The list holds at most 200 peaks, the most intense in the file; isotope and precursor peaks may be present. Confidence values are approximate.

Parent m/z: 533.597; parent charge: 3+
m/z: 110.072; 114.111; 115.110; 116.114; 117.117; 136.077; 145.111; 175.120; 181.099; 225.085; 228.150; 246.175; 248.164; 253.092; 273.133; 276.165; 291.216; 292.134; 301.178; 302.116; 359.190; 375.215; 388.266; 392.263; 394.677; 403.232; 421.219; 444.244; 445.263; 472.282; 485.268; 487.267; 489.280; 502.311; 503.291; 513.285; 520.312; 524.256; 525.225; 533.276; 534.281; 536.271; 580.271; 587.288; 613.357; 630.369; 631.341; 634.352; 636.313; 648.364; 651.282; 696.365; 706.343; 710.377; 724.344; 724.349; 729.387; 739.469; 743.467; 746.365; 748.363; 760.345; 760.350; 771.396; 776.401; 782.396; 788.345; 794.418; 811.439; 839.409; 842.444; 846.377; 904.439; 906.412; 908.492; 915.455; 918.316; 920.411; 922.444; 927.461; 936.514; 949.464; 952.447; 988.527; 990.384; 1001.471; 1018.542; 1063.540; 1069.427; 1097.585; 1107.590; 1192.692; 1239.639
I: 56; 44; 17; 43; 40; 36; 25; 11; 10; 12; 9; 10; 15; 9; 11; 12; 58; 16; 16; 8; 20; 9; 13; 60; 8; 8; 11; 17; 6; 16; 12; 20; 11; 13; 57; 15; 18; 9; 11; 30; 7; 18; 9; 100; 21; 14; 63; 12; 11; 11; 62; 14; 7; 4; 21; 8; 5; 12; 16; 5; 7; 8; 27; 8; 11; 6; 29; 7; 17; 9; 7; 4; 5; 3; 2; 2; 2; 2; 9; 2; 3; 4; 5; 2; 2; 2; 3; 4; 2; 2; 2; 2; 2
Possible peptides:
* [iTRAQ4plex]-M[Oxidation]MLDHYQQTK[iTRAQ4plex] 70%
* [iTRAQ4plex]-MM[Oxidation]LDHYQQTK[iTRAQ4plex] 30%
Protein: Aldehyde dehydrogenase (DN052_15155, A0A2W1KBF7)
Location: 483-492
Taxon: Acidithiobacillus ferrooxidans
Neutral mass: 1597.769 Da
Fragment assignments, taking the likeliest candidate:
110.072,Imm-H
114.111,tag reporter
115.110,tag reporter
116.114,tag reporter
117.117,tag reporter
136.077,Imm-Y
145.111,intact tag
291.216,y1
359.190,b2-CH4SO
392.263,y2
394.677,b5++
502.311,y3-H2O
503.291,y3-NH3
520.312,y3
536.271,b3
630.369,y4-H2O
631.341,y4-NH3
788.345,b5
794.418,y5-NH3
811.439,y5
1063.540,y7

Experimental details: Sample from Acidithiobacillus ferrooxidans ATCC 53993. Experimental condition: strain: ATCC 53993; material: cells; itraq mix: control (114), adapted to 100 mM CdSO4 (115), 60 min shock in 75 mM CdSO4 (116). Peptides were produced with trypsin as the protease. Instrument of acquisition: TripleTOF 5600.